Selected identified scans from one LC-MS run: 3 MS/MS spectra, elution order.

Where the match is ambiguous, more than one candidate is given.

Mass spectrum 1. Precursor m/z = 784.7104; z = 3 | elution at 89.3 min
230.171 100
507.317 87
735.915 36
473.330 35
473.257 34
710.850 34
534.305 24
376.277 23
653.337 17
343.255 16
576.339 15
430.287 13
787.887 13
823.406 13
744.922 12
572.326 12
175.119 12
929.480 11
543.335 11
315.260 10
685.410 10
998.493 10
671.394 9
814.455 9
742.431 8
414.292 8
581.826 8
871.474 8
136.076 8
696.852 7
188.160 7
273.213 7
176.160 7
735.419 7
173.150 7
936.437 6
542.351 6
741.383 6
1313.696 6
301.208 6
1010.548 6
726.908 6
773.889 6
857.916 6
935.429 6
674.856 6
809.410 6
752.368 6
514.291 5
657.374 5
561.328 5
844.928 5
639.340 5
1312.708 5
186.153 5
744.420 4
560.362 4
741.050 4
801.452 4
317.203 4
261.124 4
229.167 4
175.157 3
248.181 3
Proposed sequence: (tmt)-LAEQAERY(ph)DDMAAAMK(tmt) picked at isotope +1
Probability: 0.99
Mods: a TMT 6/10/11-plex tag on the N-terminus, phosphorylation on Y8 and a TMT 6/10/11-plex tag on K16
Observed mass: 2351.109 Da (M+1 peak)
Fragment matches:
136.076,imm Y
230.171,intact tag
315.260,a1
343.255,b1
376.277,y1
414.292,b2
507.317,y2
514.291,b7++
543.335,b3
561.328,y3-NH3
671.394,b4
742.431,b5
871.474,b6
1010.548,b7-NH3

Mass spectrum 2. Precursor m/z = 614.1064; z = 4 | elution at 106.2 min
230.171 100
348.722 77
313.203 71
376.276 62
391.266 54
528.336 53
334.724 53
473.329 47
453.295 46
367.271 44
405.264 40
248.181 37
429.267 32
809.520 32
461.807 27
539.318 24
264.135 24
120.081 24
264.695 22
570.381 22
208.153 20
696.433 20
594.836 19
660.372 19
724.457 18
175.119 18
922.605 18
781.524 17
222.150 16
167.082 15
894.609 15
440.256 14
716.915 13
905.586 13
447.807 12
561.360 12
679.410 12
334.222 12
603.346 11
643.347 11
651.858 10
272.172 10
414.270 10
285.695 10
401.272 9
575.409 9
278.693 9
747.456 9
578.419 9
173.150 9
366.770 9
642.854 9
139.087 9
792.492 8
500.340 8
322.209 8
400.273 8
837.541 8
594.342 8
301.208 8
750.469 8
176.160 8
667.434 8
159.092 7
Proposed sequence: (tmt)-RGIS(ph)ALLLNQGN(deam)GDK(tmt)K(tmt) picked at isotope +1
Probability: 0.90
Mods: a TMT 6/10/11-plex tag on the N-terminus, phosphorylation on S4, deamidation on N12, a TMT 6/10/11-plex tag on K15 and a TMT 6/10/11-plex tag on K16
Observed mass: 2452.396 Da (M+1 peak)
Fragment matches:
222.150,b2++
230.171,intact tag
278.693,b3++
313.203,b4-H3PO4++
348.722,b5-H3PO4++
367.271,y2++
376.276,y1
405.264,b6-H3PO4++
453.295,y4++
461.807,b7-H3PO4++
539.318,y6++
594.342,y7-H2O++
594.836,y7-NH3++
603.346,y7++
651.858,y8-NH3++
660.372,y8++
696.433,b5-H3PO4
716.915,y9++
809.520,b6-H3PO4
905.586,y4
922.605,b7-H3PO4

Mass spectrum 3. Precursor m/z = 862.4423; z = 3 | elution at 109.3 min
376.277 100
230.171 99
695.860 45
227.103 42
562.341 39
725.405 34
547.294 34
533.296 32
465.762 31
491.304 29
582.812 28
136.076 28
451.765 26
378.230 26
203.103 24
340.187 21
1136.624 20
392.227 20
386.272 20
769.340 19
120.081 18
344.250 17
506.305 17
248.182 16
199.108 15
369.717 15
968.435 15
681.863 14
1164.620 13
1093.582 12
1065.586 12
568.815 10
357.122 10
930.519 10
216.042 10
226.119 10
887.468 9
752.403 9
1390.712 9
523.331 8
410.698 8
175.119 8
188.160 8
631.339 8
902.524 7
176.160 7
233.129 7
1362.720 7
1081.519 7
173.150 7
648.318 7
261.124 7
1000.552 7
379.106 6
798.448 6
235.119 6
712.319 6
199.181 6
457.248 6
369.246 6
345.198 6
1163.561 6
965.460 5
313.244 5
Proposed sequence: (tmt)-RHPYFYAPELLY(ph)YAN(deam)K(tmt) picked at isotope +1
Probability: 0.90
Mods: a TMT 6/10/11-plex tag on the N-terminus, phosphorylation on Y12, deamidation on N15 and a TMT 6/10/11-plex tag on K16
Organism: Bos taurus
Observed mass: 2584.305 Da (M+1 peak)
Fragment matches:
120.081,imm F
136.076,imm Y
199.108,internal PE-CO
216.042,imm Y(ph)
227.103,internal PE
230.171,intact tag
233.129,internal PY-CO
235.119,internal HP
261.124,internal PY
340.187,internal PEL
357.122,internal LY(ph)
376.277,y1
386.272,b1
392.227,b4++
457.248,b5-NH3++
465.762,b5++
491.304,y2
506.305,b2-NH3
523.331,b2
547.294,b6++
562.341,y3
582.812,b7++
631.339,b8++
695.860,b9++
725.405,y4
752.403,b10++
902.524,a5
930.519,b5
968.435,y5
1065.586,a6
1081.519,y6
1093.582,b6
1136.624,a7
1164.620,b7
1362.720,a9
1390.712,b9

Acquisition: In terms of species, the sample is from Mus musculus. Neurons lysed in SDS buffer with phosphatase inhibitors, lyophilized, trypsin digested, TMT10plex labelled, pooled, phosphopeptide enriched, fractionated by hydrophilic ion chromatography, analysed by nano LC-MS/MS on a Q Exactive. Sample details: material: cultured cortical neurons; time: 14-15 days in vitro; medium: Basal Medium Eagle with B-27, FBS, glucose, L-glutamine; extract: phosphopeptide enrichment; mixed conditions: control vector (channels 126-128C) and Slk knockdown shRNA (channels 129N-131). The sample was digested using trypsin. Measured on Q Exactive (HCD).